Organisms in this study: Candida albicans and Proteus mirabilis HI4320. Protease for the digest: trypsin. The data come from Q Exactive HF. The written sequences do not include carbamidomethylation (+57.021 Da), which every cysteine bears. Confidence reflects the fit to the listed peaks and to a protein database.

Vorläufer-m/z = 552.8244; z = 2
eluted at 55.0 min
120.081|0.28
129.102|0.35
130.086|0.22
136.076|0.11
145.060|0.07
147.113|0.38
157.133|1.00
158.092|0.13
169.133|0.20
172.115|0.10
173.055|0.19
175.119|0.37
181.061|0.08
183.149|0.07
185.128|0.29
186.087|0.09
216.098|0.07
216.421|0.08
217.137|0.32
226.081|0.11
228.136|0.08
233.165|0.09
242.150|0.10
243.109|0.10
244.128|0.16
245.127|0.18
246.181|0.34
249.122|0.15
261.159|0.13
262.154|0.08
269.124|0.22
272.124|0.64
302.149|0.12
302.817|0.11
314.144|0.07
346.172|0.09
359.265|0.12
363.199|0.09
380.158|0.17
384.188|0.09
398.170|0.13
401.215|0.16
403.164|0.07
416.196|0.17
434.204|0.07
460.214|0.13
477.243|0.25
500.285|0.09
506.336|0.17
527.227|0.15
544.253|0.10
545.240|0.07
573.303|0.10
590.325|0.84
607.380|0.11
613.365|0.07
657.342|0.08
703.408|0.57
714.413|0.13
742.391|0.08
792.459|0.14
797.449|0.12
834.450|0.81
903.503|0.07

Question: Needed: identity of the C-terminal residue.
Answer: K, lysine.

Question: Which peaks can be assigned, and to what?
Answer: Imm-F at 120.08; y1-H2O at 129.10; y1-NH3 at 130.09; y1 at 147.11; a2 at 157.13; b2 at 185.13; y2 at 246.18; QNA internal at 314.14; y3 at 359.27; NATF internal at 434.20; y4 at 506.34; y5 at 607.38; y7 at 792.46

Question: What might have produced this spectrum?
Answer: ALQNATFIVK - 99%
Likely co-fragmented peptide: DGVMIINTSR/2 at m/z 553.29, with b2 at 173.06; y1 at 175.12; b3 at 272.12; y3 at 363.20; b4 at 403.16; y4 at 477.24; y5 at 590.33; y6 at 703.41; y7 at 834.45